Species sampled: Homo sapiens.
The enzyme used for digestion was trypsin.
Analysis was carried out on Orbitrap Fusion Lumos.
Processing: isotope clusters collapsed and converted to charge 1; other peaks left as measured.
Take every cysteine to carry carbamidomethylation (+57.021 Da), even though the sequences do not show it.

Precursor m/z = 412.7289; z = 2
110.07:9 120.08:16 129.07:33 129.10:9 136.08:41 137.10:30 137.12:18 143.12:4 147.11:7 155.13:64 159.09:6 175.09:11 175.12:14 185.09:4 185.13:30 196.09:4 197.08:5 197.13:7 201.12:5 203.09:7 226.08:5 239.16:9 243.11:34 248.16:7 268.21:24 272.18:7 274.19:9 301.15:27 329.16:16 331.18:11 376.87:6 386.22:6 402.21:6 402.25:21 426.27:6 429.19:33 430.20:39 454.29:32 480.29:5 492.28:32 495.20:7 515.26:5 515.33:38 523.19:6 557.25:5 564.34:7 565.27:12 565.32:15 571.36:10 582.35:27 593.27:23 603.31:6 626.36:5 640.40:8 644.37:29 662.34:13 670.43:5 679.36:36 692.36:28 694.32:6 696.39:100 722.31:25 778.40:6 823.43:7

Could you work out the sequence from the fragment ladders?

The neutral mass calculated from the precursor m/z 412.7289 and charge 2+ is 823.443 Da.

y fragments, read from the C-terminus, starting with one water and one proton (19.018):
y1 155.13: +136.11 = K(+8.01)
y2 268.21: +113.08 = L/I
y3 454.29: +186.08 = W
y4 582.35: +128.06 = Q
y5 696.39: +114.04 = N
Delta mass, final y ion to intact peptide (MH+): 128.06 = tentatively Q, or A + G, order unknown

The b ions, taken from the N-terminus, build up from a proton (1.007):
b(n) 129.07: +128.06 = tentatively Q, or A + G, order unknown
b(n) 243.11: +114.04 = N
b(n) 557.25: +314.14 = tentatively Q + W, order unknown
The last b ion falls 249.19 short of MH+ minus water, which corresponds to residues not identified by this step

Result: {128.06}NQWLK(+8), incomplete where a mass is shown. Any L could be I.

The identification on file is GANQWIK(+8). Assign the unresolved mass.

128.06 Da is GA, whose residues add up to 128.059.
Whole peptide: calculated 823.443 Da, measured 823.443.

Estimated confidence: 99%
Interpreted peaks:
- b2, 129.07
- y1-H2O, 137.12
- y1, 155.13
- imm. W, 159.09
- b3-NH3, 226.08
- b3, 243.11
- y2, 268.21
- internal-NQW, 429.19
- y3, 454.29
- b5, 557.25
- y4-H2O, 564.34
- y4-NH3, 565.32
- y4, 582.35
- y5-NH3, 679.36
- y5, 696.39